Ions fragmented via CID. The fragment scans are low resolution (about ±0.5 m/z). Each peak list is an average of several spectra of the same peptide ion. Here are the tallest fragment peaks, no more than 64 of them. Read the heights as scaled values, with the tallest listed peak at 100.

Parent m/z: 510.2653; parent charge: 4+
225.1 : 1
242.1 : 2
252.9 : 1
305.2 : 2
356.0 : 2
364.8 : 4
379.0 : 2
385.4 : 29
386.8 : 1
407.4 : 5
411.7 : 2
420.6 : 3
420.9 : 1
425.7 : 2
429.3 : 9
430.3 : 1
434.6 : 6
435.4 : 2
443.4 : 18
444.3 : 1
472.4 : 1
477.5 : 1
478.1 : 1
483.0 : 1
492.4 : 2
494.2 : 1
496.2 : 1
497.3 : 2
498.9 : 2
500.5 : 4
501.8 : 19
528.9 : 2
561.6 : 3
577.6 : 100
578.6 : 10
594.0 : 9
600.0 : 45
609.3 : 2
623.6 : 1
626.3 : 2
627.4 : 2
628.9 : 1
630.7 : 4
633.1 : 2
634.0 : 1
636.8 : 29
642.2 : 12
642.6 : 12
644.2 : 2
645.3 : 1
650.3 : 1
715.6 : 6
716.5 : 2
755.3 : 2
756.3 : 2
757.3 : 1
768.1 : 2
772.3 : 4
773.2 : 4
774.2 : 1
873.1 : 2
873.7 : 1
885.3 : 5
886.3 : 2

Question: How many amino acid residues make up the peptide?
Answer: Residues: 17.

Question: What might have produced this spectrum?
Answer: LQDHDFEPLRPGEPIFK (very high)

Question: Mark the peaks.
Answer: 305.2 = b5(2+), 385.4 = y10(3+), 407.4 = y3, 443.4 = b7(2+), 528.9 = y9(2+), 577.6 = y10(2+), 594.0 = y15-H2O(3+) or y15-NH3(3+), 600.0 = y15(3+), 642.2 = y11(2+), 715.6 = y12(2+), 756.3 = b6, 757.3 = b6 13C, 768.1 = b13(2+), 773.2 = y13(2+), 885.3 = b7, 886.3 = b7 13C

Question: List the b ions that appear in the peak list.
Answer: b5, b6, b7 and b13.